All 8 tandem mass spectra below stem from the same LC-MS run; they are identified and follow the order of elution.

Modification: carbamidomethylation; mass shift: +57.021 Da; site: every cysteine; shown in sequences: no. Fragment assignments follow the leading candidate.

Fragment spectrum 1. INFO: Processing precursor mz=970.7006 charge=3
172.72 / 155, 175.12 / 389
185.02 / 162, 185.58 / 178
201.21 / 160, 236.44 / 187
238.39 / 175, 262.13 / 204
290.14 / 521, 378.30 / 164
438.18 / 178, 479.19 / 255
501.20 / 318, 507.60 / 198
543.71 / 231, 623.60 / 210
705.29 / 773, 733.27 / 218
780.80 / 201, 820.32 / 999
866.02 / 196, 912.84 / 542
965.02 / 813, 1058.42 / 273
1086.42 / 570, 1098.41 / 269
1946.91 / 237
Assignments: 820.32 is b7, 965.02 is prec-NH3 3+, 705.29 is b6, 1086.42 is b9, 912.84 is y14 2+, 290.14 is y2, 175.12 is y1, 501.20 is b4, 1058.42 is a9, 1098.41 is y8, 479.19 is b8 2+, 543.71 is b9 2+, 733.27 is y11 2+, 780.80 is b13 2+
Proposed sequence: NRDDGFDHEPFDDDHYDDHYDDR
ID confidence: fairly high, 90%
Also possible: none in contention

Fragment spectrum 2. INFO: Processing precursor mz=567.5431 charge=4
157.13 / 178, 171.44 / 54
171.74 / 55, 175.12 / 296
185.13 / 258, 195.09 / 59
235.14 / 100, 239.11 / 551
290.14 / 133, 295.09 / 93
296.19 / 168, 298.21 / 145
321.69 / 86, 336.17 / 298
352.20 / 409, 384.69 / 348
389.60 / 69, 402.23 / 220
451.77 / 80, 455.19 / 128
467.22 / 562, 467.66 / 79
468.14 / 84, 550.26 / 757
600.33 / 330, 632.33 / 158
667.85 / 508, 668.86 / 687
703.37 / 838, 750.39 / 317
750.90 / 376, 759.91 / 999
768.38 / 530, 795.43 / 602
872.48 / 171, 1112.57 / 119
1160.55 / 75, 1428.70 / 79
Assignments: 668.86 is b11 2+, 768.38 is y6, 384.69 is y6 2+, 600.33 is b10 2+, 750.39 is b12 2+, 336.17 is y5 2+, 175.12 is y1, 321.69 is b5 2+
Proposed sequence: IRSERPAFELHYPHMVER
ID confidence: fairly high, 90%
Also possible: none in contention

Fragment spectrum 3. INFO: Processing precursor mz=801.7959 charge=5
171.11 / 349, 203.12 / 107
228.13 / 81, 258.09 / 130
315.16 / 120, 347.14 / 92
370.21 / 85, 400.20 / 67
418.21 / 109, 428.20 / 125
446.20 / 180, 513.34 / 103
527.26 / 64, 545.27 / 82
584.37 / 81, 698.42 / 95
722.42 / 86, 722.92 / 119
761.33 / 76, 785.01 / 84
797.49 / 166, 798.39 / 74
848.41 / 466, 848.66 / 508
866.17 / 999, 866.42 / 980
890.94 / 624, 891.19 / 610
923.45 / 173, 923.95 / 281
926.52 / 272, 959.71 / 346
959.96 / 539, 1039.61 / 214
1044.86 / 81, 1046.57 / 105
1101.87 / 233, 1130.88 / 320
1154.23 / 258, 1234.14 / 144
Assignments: 171.11 is b2, 926.52 is y9, 1154.23 is y32 3+, 1039.61 is y10, 446.20 is b5, 797.49 is y8, 428.20 is b5-H2O, 315.16 is b4, 722.92 is y14 2+ 13C, 418.21 is a5, 1046.57 is y19 2+, 513.34 is y5, 698.42 is y7, 347.14 is AGSM internal, 722.42 is y14 2+, 545.27 is b6, 228.13 is b3, 584.37 is y6, 761.33 is b16-H2O 2+, 798.39 is prec-NH3 5+, 527.26 is b6-H2O
Proposed sequence: VAGSMVASGDM(ox)AHATHPNYPERHEPGHLIEVNAGPVLK
ID confidence: fairly high, 90%
Also possible: none in contention

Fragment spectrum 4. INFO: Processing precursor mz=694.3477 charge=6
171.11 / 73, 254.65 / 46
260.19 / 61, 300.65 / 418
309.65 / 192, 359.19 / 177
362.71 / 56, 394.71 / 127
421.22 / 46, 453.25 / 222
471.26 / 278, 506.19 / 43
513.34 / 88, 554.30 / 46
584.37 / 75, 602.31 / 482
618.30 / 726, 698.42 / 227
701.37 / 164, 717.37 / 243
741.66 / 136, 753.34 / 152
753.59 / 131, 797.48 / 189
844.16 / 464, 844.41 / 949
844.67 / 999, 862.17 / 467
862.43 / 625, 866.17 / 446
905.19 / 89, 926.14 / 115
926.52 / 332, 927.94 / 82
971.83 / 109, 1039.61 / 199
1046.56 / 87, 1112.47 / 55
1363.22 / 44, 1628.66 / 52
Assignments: 618.30 is b6, 300.65 is b6-H2O 2+, 926.52 is y9, 471.26 is b5, 717.37 is b7, 698.42 is y7, 453.25 is b5-H2O, 1039.61 is y10, 309.65 is b6 2+, 797.48 is y8, 359.19 is b7 2+, 394.71 is b8 2+, 513.34 is y5, 1046.56 is y19 2+, 584.37 is y6, 260.19 is y2, 554.30 is b6-CH4SO
Proposed sequence: RVAGSM(ox)VASGDMAHATHPNYPERHEPGHLIEVNAGPVLK
ID confidence: fairly high, 85%
Also possible: other - very low, 15%

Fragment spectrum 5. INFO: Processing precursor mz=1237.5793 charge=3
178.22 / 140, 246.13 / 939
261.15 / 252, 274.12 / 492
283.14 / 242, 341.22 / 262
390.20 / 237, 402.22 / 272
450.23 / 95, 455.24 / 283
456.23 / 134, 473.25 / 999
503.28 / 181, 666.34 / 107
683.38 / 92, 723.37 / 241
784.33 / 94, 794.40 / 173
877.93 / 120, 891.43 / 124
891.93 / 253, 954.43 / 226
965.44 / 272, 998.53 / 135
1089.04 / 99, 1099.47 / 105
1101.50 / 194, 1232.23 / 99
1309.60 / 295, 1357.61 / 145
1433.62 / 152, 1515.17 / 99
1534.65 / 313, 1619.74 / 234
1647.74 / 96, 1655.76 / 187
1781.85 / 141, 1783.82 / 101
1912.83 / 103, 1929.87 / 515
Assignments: 473.25 is b4, 246.13 is a2, 1929.87 is y18, 274.12 is b2, 1534.65 is y14, 455.24 is b4-H2O, 965.44 is y18 2+, 402.22 is b3, 891.93 is b16 2+ 13C, 261.15 is y3, 283.14 is PGQ internal, 723.37 is y7, 390.20 is y4, 1619.74 is y30 2+, 954.43 is y9, 1101.50 is y10, 503.28 is y5, 794.40 is y8, 1433.62 is y13, 1781.85 is b16, 998.53 is b9, 456.23 is b4-NH3, 891.43 is b16 2+, 666.34 is y6, 1089.04 is b20 2+, 1647.74 is y15, 450.23 is KSAY internal, 683.38 is b6
Proposed sequence: CLKAPILSDSSCKSAYPGQITSNMFCAGYLEGGK
ID confidence: high, 99%
Also possible: none in contention

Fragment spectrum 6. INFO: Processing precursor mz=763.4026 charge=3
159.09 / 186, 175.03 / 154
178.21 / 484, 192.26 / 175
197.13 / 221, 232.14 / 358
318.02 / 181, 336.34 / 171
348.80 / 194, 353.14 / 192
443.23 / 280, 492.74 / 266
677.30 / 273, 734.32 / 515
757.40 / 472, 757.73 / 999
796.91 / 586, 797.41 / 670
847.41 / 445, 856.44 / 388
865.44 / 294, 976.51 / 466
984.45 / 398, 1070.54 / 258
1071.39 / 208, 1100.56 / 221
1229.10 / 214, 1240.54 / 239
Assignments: 757.73 is prec-NH3 3+, 797.41 is y15 2+ 13C, 796.91 is y15 2+, 734.32 is y7, 757.40 is prec-H2O 3+, 847.41 is y8, 984.45 is y9, 856.44 is y16-H2O 2+, 232.14 is y2, 865.44 is y16 2+, 443.23 is b4-NH3, 677.30 is y6, 492.74 is y9 2+
Proposed sequence: QFLAVHPEAVVLHLGCGLDGR
ID confidence: fairly high, 90%
Also possible: none in contention

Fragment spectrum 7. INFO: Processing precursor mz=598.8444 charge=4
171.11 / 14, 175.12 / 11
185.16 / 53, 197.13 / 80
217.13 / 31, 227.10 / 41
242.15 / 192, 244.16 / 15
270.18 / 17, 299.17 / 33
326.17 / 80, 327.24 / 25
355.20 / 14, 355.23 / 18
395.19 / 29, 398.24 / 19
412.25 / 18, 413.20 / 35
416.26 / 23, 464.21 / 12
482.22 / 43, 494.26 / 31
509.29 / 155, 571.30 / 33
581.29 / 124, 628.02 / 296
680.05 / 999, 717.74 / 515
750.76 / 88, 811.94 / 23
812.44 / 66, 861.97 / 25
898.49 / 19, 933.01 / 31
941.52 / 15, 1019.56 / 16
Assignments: 680.05 is y20 3+, 717.74 is y21 3+, 628.02 is y18 3+, 242.15 is b3, 509.29 is y14 3+, 750.76 is y22 3+, 812.44 is y15-NH3 2+, 299.17 is GVAA internal, 933.01 is y18-NH3 2+, 861.97 is y16-NH3 2+, 327.24 is a4, 811.94 is y15-H2O 2+, 416.26 is y4, 412.25 is b5, 355.23 is b4, 270.18 is VIG internal, 1019.56 is y20 2+, 941.52 is y18 2+, 171.11 is AV internal, 175.12 is y1
Proposed sequence: AAVIGVAAVDAGLRAWALRDLAGR
ID confidence: fairly high, 90%
Also possible: none in contention

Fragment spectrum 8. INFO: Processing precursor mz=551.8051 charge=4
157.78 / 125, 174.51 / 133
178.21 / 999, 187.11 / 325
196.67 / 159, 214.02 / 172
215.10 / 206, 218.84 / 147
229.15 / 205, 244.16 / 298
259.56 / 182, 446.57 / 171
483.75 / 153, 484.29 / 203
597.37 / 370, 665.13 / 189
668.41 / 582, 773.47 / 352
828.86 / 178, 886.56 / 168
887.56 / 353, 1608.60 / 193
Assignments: 668.41 is b6, 597.37 is b5, 244.16 is y2, 484.29 is b4, 483.75 is y9 2+
Proposed sequence: RVDLLALATDAVHDAQSIAPK
ID confidence: fairly high, 90%
Also possible: none in contention

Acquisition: Sample: Mycolicibacterium smegmatis. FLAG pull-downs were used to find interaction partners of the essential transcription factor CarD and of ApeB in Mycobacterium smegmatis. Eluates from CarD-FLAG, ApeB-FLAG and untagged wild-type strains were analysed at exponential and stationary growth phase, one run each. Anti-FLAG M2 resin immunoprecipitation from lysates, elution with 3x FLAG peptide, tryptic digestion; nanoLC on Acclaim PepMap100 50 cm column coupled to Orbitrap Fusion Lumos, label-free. Conditions of this sample: material: cells; genotype: ApeB-FLAG; treatment: anhydrotetracycline induction; dose: 10 ng/mL anhydrotetracycline; time: stationary phase (24 h); medium: Middlebrook 7H9 with 0.2% glycerol and 0.05% Tween 80; extract: anti-FLAG immunoprecipitation eluate. Proteins were subjected to digestion with trypsin. Instrument = Orbitrap Fusion Lumos; fragmentation = HCD.